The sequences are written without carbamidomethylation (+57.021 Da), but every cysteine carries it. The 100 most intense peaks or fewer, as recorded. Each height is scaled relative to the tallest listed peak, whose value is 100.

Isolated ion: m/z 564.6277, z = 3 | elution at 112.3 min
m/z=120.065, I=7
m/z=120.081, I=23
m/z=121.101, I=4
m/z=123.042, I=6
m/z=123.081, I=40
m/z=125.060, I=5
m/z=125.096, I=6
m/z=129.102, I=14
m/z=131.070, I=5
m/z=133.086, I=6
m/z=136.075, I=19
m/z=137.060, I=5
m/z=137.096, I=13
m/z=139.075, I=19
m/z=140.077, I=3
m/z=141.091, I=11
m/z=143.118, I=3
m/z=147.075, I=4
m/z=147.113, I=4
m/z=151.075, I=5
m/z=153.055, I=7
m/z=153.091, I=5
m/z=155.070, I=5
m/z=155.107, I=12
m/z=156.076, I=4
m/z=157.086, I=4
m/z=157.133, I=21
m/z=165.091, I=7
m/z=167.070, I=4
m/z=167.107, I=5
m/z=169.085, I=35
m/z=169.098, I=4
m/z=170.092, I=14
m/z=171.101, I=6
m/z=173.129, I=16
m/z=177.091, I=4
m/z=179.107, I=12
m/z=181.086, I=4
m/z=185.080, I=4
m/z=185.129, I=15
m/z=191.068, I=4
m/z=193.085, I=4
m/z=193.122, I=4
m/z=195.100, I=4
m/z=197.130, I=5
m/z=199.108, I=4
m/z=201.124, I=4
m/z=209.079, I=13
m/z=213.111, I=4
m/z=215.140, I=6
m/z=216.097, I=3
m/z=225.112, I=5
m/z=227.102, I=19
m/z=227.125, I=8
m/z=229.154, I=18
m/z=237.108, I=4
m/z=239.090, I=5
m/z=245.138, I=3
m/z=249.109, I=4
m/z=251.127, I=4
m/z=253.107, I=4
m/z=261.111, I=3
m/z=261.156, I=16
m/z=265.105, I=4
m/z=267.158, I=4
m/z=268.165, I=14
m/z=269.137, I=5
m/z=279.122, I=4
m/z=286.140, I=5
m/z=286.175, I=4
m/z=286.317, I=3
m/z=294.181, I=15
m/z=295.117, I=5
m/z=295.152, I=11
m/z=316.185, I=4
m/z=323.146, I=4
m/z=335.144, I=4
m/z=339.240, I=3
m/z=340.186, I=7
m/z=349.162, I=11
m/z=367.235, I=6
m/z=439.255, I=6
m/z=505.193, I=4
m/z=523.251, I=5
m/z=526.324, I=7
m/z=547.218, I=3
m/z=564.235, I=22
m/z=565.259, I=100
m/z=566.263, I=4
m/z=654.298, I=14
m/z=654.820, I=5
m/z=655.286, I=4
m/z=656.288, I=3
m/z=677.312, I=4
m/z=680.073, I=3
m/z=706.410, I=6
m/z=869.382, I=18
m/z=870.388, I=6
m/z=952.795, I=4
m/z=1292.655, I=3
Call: ALTVPELVSQMFDNK, 99%
Formula: C75H122N18O24S | Monoisotopic mass: 1690.8600 Da | Intensity explained: 19% | Backbone bonds with an ion: 7 of 14 | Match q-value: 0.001
Peaks accounted for: 120.081 Imm-F, 129.102 y1-H2O, 147.113 y1, 157.133 a2, 185.129 b2, 261.156 y2, 268.165 b3-H2O, 286.175 b3, 367.235 b4-H2O, 523.251 y4, 654.298 y5, 706.410 b7-H2O, 869.382 y7, 870.388 y7 13C

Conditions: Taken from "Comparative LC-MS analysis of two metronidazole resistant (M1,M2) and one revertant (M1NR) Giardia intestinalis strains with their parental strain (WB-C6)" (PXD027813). The material is from Giardia lamblia ATCC 50803. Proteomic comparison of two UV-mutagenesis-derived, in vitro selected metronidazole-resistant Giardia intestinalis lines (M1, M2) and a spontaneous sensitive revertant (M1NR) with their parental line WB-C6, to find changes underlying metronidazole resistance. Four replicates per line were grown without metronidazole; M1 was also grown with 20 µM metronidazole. The sample: material: trophozoite cells; medium: TYI-S-33; strain: WB-C6; genotype: parental, metronidazole sensitive. Enzyme: trypsin. Spectra were acquired by HCD fragmentation; the instrument was Q Exactive Plus.